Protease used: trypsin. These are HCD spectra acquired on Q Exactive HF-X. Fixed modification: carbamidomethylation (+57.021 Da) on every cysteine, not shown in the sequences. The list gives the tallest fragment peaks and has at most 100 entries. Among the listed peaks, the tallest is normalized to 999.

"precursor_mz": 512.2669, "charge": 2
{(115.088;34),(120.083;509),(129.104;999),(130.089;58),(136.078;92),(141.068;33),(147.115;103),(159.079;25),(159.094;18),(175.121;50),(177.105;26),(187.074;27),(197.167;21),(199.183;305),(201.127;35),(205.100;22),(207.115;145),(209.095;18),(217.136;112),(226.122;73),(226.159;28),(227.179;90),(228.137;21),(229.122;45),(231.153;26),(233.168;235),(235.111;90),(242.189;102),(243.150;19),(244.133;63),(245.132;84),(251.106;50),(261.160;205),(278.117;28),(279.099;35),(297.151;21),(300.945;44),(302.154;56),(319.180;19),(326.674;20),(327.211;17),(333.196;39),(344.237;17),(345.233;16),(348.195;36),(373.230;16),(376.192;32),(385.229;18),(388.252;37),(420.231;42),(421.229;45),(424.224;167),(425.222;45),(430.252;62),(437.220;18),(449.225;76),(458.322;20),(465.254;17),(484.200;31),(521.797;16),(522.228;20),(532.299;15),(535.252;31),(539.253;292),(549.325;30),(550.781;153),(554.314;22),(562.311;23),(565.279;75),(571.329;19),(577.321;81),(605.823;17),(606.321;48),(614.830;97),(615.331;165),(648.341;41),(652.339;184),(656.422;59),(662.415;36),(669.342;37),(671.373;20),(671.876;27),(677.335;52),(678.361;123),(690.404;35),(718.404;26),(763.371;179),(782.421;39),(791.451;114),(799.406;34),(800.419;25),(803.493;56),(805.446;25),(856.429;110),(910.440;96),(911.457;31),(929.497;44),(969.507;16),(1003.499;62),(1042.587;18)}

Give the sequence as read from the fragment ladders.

The precursor, m/z 512.2669 with charge state 2+, has neutral mass 1022.519 Da.

y ladder (C-terminus first), start = water + proton (19.018):
y1 147.115: +128.097 = K
y2 333.196: +186.081 = W
y3 420.231: +87.035 = S
y4 535.252: +115.021 = D
y5 648.341: +113.089 = L/I
y6 763.371: +115.030 = D
y7 910.440: +147.069 = F
Step from the last y ion to MH+: 113.09 = L/I

Take a proton (1.007) as the start and read the b series from the N-terminus:
b2 261.160: +260.153 = a gap that fits F + L/I (order open)
b3 376.192: +115.032 = D

The peptide comes out as LFDIDSWK, calculated mass 1022.507 Da. The mass differences alone cannot distinguish L from I.

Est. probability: 99%
Assigned peaks:
y1 147.115
y2 333.196
y3 420.231
y4 535.252
y5 648.341
y6 763.371
y7 910.440
b2 261.160
b3 376.192
y1-H2O 129.104
y1-NH3 130.089
b2-H2O 243.150
a2 233.168
a3 348.195
F immonium 120.083
W immonium 159.094